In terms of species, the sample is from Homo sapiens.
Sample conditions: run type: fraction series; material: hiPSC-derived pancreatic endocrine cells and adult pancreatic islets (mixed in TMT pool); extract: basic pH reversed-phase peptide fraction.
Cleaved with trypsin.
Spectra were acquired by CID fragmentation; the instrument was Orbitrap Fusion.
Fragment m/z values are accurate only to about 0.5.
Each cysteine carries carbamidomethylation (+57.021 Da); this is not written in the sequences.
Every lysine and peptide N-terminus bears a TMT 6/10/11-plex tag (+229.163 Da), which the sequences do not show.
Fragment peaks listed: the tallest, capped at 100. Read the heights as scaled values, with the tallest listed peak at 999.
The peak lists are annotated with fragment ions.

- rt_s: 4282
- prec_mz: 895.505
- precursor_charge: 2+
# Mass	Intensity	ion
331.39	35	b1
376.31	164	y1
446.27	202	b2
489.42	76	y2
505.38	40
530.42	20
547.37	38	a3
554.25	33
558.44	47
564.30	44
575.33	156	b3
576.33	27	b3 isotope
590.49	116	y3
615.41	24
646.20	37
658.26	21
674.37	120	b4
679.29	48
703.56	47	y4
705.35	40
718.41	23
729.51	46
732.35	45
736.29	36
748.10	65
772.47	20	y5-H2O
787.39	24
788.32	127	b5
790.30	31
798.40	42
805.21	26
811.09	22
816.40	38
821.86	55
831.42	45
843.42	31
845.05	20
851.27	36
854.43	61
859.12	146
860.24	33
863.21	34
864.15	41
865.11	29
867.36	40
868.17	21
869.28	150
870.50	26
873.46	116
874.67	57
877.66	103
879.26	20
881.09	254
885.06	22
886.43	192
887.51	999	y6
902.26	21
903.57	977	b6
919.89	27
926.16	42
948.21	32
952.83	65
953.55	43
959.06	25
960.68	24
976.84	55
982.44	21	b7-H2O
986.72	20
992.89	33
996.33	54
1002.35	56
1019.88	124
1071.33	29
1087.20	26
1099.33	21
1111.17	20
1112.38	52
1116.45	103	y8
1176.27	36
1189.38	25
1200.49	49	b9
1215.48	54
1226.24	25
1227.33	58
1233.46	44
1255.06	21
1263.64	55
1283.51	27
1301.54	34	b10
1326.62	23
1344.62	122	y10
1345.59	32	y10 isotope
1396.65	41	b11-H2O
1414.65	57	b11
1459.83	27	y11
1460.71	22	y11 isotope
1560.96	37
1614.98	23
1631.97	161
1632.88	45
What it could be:
* TDEVNDPSLTIK: 0.99
Mods: only the fixed ones
Molecular formula: C72[13C]8H134N16[15N]2O27
Theoretical neutral mass: 1788.9875 Da
Cleavages seen: 10 of 11
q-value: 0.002
Protein match: Cytochrome c oxidase subunit 2 (MT-CO2, P00403)
Residues: 87-98
Order not shown by the fragments: P7-S8